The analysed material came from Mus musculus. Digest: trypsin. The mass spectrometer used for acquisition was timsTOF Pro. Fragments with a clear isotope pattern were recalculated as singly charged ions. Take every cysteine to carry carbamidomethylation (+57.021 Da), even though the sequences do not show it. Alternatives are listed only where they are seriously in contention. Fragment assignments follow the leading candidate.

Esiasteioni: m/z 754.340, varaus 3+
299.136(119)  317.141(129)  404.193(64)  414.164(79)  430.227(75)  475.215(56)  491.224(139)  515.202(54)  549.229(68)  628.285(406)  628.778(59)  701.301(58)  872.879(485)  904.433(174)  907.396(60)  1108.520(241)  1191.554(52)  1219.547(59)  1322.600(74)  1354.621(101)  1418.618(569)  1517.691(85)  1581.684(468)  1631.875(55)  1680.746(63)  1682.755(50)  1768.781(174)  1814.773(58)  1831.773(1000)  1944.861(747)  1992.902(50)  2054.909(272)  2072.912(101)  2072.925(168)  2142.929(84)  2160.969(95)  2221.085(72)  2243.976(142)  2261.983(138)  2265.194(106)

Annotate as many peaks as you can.
ion	m/z
y3 +CPK	404.193
y4 +S	491.224
y5 +H	628.285
y7 +YI	904.433
y9 +GF	1108.520
y11 +YM(ox)	1418.618
y12 +Y	1581.684
y13²⁺ +Y	872.879
y14 +S	1831.773
y15 +L	1944.861
y16 +Q	2072.925
b3 +TSQ	317.141
b4 +L	430.227
y10-CH4SO	1191.554
y11-CH4SO	1354.621
y11-NH3²⁺	701.301
y12-CH4SO	1517.691
y13-CH4SO	1680.746
y14-NH3	1814.773
y14-H2O²⁺	907.396
y16-H2O	2054.909
y17-NH3	2142.929
b3-H2O	299.136
internal SYY	414.164

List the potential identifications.
1. TSQLSYYYM(ox)GFYIHSCPK	secure

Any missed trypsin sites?
Count: 0.

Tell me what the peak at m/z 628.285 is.
Peak m/z 628.285 -> y5: the last 5 residues (HSCPK), charge 1+.

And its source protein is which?
Arginyl-tRNA--protein transferase 1 (Ate1, Q9Z2A5), residues 396 to 413.

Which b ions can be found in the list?
b3 and b4.